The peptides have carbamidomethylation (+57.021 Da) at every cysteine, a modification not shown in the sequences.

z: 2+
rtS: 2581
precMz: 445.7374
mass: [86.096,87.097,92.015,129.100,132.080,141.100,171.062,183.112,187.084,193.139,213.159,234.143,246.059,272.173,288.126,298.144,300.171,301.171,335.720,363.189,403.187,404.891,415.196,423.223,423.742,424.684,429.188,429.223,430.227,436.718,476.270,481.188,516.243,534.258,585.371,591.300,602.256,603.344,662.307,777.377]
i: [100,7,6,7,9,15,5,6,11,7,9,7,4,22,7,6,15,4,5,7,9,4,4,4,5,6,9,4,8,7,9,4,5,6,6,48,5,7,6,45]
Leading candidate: IWDLESK [near certain]
Elemental formula: C41H63N9O13; Calculated monoisotopic mass: 889.4545 Da; Precursor error: +6.4 ppm; Matched intensity: 56%
Marked peaks: 86.096 immonium L/I | 234.143 y2 | 272.173 a2 | 300.171 b2 | 363.189 y3 | 415.196 b3 | 476.270 y4 | 591.300 y5 | 777.377 y6

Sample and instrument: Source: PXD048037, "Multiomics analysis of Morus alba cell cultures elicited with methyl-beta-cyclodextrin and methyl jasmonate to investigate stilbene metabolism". This sample is of Morus alba origin. Sample details: material: suspension culture cells; extract: total protein, phenol extraction, tryptic digest; time: 48 h. The protein sample was treated with trypsin for digestion. Run on 6550 iFunnel Q-TOF LC/MS, fragmented with CID.